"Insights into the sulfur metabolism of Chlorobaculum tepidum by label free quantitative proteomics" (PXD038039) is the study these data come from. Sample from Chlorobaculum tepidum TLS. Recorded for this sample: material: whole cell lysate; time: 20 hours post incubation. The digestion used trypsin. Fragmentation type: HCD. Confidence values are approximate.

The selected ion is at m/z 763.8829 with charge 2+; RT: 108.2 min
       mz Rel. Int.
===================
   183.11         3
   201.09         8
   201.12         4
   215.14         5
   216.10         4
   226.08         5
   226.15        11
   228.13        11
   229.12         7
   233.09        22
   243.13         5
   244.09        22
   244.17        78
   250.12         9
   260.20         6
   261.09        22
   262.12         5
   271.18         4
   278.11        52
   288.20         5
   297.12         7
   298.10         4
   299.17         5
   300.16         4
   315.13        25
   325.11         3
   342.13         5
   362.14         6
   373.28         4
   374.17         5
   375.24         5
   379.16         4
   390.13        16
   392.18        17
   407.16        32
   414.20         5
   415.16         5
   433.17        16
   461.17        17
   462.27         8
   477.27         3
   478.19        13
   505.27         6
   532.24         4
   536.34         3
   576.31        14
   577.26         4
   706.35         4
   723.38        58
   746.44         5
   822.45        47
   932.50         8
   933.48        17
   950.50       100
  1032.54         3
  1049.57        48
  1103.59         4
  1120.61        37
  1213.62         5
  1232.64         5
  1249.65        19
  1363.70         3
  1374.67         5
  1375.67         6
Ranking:
1. YNEAVQVFNSSIR 0.99
Molecular formula: C67H103N19O22 | Calculated monoisotopic mass: 1525.7525 Da | Mass error: -0.8 ppm | Intensity explained: 73%
Fragment matches:
288.20 → y2
375.24 → y3
462.27 → y4
576.31 → y5
723.38 → y6
822.45 → y7
950.50 → y8
1049.57 → y9
1120.61 → y10
1249.65 → y11
1363.70 → y12
278.11 → b2
407.16 → b3
478.19 → b4
577.26 → b5
271.18 → y2-NH3
706.35 → y6-NH3
932.50 → y8-H2O
933.48 → y8-NH3
1032.54 → y9-NH3
1103.59 → y10-NH3
261.09 → b2-NH3
390.13 → b3-NH3
461.17 → b4-NH3
250.12 → a2
379.16 → a3
183.11 → internal SI-H2O
201.09 → internal EA
201.12 → internal SI
216.10 → internal NE-CO
226.08 → internal NE-H2O
228.13 → internal VQ
244.09 → internal NE
262.12 → internal FN
297.12 → internal NEA-H2O
299.17 → internal AVQ
300.16 → internal EAV
315.13 → internal NEA
414.20 → internal NEAV